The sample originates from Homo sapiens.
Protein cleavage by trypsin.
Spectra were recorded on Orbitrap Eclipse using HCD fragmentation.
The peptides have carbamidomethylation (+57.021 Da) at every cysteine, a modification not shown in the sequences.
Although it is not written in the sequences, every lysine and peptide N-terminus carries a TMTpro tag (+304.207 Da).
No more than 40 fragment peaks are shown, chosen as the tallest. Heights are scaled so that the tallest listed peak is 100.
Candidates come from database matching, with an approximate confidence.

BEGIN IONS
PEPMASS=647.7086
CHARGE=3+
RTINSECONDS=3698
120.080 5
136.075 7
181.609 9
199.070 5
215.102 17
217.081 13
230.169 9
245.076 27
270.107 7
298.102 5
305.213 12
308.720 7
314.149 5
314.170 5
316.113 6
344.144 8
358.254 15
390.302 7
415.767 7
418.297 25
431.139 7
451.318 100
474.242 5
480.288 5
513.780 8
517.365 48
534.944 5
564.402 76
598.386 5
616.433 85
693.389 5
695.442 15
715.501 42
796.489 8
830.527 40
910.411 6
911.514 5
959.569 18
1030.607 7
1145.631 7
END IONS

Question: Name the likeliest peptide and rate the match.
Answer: IVVVDEADTMLK
Probability correct: 99%

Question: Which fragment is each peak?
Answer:
- y1, 451.318
- y2, 564.402
- y3, 695.442
- y4, 796.489
- y5, 911.514
- b1, 418.297
- b2, 517.365
- b3, 616.433
- b4, 715.501
- b5, 830.527
- b6, 959.569
- b7, 1030.607
- b8, 1145.631
- a1, 390.302
- int DT-H2O, 199.070
- int VD, 215.102
- int DT, 217.081
- int DE, 245.076
- int DEA-H2O, 298.102
- int VVD, 314.170
- int DEA, 316.113
- int VDE, 344.144
- int DEAD, 431.139
- tag ion, 305.213

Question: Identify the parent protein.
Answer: Probable ATP-dependent RNA helicase DDX59 (DDX59, Q5T1V6), residues 349 to 360.

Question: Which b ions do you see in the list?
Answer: b1, b2, b3, b4, b5, b6, b7 and b8.

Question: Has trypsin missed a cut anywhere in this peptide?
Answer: No.

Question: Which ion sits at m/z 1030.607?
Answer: m/z 1030.607: b7, the first 7 residues (IVVVDEA), charge 1+.